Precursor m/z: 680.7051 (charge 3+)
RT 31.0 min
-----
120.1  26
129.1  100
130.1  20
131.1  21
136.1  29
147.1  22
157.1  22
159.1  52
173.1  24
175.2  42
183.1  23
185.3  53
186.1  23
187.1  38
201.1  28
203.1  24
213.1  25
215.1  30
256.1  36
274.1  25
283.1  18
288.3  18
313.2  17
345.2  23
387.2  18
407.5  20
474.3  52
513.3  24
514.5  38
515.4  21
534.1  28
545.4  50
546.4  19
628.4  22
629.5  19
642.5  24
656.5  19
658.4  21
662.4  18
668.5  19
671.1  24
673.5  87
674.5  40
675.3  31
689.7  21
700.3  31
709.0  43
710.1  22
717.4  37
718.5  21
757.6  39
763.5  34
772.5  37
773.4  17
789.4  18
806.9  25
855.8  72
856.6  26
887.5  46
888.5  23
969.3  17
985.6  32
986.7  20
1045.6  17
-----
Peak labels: 175.2 [y1], 628.4 [y5], 757.6 [y6], 985.6 [y8], 658.4 [y11^2], 806.9 [y14^2], 855.8 [y15^2], 203.1 [b2], 642.5 [b12^2], 313.2 [b3-H2O], 157.1 [y1-H2O or b3-H2O^2], 763.5 [y13^2 or b14^2], 986.7 [y8 13C]
Rank 1: SDKPSPISDKEVEIIINR
Certainty: 99%
Lower-ranked matches: n/a
Modified residues: none; Share of listed intensity explained: 20%; Bonds covered: 8 of 17; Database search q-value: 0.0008; Source protein: Transcription termination/antitermination protein NusG (nusG, P57151); Order taken from the database: S1-D2, S5-I7, S8-K10, E11-V12, I14-N17

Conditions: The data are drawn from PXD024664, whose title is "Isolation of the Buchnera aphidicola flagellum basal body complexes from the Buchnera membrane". Sampled organism(s): Buchnera aphidicola str. APS (Acyrthosiphon pisum). Tests a procedure to isolate flagellum basal body complexes from the membrane of the aphid endosymbiont Buchnera aphidicola. Samples were taken at five successive purification steps (lysate, pH 10, first spin, third spin, final pellet) and analysed by proteomics to follow the enrichment of flagellum-related proteins. Sample conditions: strain: APS (symbiont of Acyrthosiphon pisum); material: Buchnera cells isolated from pea aphids; host: Acyrthosiphon pisum line LSR1, 4th instar. Protease: trypsin. Acquisition was done on Orbitrap Fusion. MS2 resolution: low (0.5 m/z tolerance).